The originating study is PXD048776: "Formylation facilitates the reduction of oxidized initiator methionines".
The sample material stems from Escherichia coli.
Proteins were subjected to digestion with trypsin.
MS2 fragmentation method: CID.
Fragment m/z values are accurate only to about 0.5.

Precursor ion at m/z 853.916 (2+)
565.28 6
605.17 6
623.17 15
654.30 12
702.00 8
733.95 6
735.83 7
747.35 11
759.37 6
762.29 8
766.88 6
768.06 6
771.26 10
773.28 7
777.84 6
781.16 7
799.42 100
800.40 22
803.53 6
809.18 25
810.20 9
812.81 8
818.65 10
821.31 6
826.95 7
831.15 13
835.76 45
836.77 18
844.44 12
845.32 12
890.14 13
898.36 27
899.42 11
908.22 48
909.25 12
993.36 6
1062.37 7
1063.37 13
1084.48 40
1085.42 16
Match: TM(ox)C(cam)DVWVPVVESLR
Assignment confidence: highly likely
Modifications: oxidation on M2 and carbamidomethylation on C3; Matched intensity: 58%; Bond coverage: 4 of 13; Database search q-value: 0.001; Source protein: PEP-dependent dihydroxyacetone kinase, ADP-binding subunit DhaL (dhaL, P76014); Species: Escherichia coli; Measured neutral mass: 1705.817 Da; Residues the ladder does not order: M2-V5, P8-R14
Labelled peaks: b5-H2O 605.17, b5 623.17, a6 781.16, y7 799.42, y7 iso1 800.40, y13++ 803.53, b6 809.18, b6 iso1 810.20, b7-H2O 890.14, y8 898.36, y8 iso1 899.42, b7 908.22, b7 iso1 909.25, y9 1084.48, y9 iso1 1085.42